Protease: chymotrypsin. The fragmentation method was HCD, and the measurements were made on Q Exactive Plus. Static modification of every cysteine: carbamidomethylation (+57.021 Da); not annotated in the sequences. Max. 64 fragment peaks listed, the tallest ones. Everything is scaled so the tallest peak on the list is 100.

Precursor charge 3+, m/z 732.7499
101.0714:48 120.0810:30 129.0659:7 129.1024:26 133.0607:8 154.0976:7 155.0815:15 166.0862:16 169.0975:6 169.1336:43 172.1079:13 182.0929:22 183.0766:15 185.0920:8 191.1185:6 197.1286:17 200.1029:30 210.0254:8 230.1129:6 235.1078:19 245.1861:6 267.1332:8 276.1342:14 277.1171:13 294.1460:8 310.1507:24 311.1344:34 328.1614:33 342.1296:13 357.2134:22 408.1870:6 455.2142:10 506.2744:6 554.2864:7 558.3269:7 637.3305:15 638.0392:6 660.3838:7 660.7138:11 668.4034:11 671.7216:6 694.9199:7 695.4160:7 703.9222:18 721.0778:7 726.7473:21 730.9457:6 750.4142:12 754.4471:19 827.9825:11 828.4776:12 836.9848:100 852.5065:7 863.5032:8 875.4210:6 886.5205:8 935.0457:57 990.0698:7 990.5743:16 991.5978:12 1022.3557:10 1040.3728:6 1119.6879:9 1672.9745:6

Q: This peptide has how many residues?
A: 20 residues.

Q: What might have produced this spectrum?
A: QAQPVPDEIVKKILGNKATF
Match probability: 99%
Other candidates: none close

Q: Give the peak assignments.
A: y(1) 166.09; y(2) 267.13; y(6) 637.33; y(7) 750.41; y(8) 863.50; y(9) 991.60; y(10) 1119.69; y(13)++ 730.95; y(15) 1672.97; y(15)++ 836.98; y(16)++ 886.52; y(17)++ 935.05; b(2) 200.10; b(3) 328.16; y(15)-H2O++ 827.98; y(15)-NH3++ 828.48; y(18)-H2O++ 990.07; b(2)-H2O 182.09; b(2)-NH3 183.08; b(3)-H2O 310.15; b(3)-NH3 311.13; b(4)-NH3 408.19; b(5)-H2O 506.27; a(1) 101.07; a(2) 172.11; prec-H2O+++ 726.75; PV-CO internal 169.13; PV internal 197.13; PDE internal 342.13; PDEI internal 455.21; imm F 120.08

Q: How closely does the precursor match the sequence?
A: The calculated m/z comes out at 732.7511, for an error of -1.6 ppm.

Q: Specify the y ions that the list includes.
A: y1, y2, y6, y7, y8, y9, y10, y13, y15, y16 and y17.